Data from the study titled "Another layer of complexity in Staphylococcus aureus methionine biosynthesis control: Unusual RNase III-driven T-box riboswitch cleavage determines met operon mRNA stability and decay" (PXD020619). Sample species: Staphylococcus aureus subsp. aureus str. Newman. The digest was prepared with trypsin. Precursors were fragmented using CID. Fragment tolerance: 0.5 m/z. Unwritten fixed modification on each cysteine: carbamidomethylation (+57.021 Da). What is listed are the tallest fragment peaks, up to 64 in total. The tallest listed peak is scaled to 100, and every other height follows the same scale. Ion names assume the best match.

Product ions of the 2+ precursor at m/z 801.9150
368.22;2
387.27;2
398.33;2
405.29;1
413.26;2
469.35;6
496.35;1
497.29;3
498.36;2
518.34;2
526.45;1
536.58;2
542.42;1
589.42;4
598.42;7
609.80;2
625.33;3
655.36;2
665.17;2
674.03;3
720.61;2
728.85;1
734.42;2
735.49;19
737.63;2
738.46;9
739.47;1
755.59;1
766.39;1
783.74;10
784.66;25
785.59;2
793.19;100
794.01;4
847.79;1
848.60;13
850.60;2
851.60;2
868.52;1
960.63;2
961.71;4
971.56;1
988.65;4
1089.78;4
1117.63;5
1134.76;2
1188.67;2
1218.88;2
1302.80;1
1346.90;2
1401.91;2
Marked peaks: 398.33 [y3], 469.35 [y4], 497.29 [b4-NH3], 598.42 [y5], 625.33 [b5-NH3], 665.17 [y11-H2O²⁺], 674.03 [y11²⁺], 735.49 [y6], 738.46 [b6-NH3], 739.47 [b6-NH3+i], 793.19 [precursor-H2O²⁺], 848.60 [y7], 868.52 [b7], 961.71 [y8], 988.65 [b8-NH3], 1089.78 [y9], 1117.63 [b9-NH3], 1346.90 [y11], 1401.91 [b12-NH3]
ID: QQQEQIIHEANVR[+10.0083]
Confidence: 0.99
Modified residues: a heavy SILAC label on R13
Calculated monoisotopic mass: 1601.8149 Da
Mass error: +0.3 ppm
Bond coverage: 8 of 12
Protein match: ATP synthase subunit b (atpF, A6QIV1)
Location: 99-111
Taxon: Staphylococcus aureus
Neutral mass: 1601.815 Da